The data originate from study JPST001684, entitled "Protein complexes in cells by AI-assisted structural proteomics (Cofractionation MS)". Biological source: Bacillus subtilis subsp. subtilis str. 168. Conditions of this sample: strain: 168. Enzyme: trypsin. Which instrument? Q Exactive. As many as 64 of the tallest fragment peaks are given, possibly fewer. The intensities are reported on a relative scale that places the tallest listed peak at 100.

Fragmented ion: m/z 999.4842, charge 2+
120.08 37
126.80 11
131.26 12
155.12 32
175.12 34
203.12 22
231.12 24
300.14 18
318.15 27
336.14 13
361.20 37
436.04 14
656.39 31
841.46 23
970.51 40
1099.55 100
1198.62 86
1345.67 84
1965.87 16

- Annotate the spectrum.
  175.12 is y(1)+, 361.20 is y(2)+, 656.39 is y(5)+, 841.46 is y(7)+, 970.51 is y(8)+, 1099.55 is y(9)+, 1198.62 is y(10)+, 1345.67 is y(11)+, 231.12 is b(2)+, 318.15 is b(3)+, 300.14 is b(3)-H2O+, 203.12 is a(2)+, 336.14 is MGF internal, 120.08 is immonium F

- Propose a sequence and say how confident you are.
  #1 VMSMGFFVEENAPVVWR | 99%

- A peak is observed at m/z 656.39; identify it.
  At m/z 656.39 the ion is y(5)+, which denotes the last 5 residues (PVVWR), charge 1+.

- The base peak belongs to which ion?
  The ion y(9)+ gives the peak at m/z 1099.55; it corresponds to the last 9 residues (EENAPVVWR), charge 1+.